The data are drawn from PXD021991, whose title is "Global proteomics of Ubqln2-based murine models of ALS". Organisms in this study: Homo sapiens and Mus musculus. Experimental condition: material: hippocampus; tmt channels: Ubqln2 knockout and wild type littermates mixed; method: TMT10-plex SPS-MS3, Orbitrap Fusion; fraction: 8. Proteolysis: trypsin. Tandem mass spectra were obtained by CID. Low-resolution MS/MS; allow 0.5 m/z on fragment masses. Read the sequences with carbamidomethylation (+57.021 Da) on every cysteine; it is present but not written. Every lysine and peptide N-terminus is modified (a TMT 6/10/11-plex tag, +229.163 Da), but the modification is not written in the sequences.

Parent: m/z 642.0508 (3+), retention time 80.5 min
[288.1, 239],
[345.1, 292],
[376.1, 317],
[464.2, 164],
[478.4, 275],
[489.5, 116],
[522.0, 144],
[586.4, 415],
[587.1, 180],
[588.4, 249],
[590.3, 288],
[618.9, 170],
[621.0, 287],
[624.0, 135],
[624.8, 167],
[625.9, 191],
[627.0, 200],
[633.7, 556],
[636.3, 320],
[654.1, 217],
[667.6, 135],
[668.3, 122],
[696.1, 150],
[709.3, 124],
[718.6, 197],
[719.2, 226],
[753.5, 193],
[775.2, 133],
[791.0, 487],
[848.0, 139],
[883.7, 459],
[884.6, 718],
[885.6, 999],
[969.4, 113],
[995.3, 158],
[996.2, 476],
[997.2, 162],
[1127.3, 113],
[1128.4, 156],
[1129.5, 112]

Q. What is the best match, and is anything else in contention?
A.
#1 DGKPVSEYTIK (99%)

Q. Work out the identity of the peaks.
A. 376.1 -> y1; 489.5 -> y2; 590.3 -> y3; 753.5 -> y4; 969.4 -> y6; 345.1 -> b1; 478.4 -> b5²⁺; 522.0 -> b6²⁺; 586.4 -> b7²⁺; 667.6 -> b8²⁺; 718.6 -> b9²⁺; 775.2 -> b10²⁺; 709.3 -> b9-H2O²⁺; 636.3 -> precursor-H2O³⁺

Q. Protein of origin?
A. Biorientation of chromosomes in cell division protein 1-like 1 (Bod1l, E9Q6J5, Mus musculus), residues 800 to 810.

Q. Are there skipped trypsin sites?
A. None were missed.

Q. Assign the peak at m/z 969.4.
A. That's y6 at m/z 969.4, in other words the last 6 residues (SEYTIK), charge 1+.

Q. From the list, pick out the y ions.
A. y1, y2, y3, y4 and y6.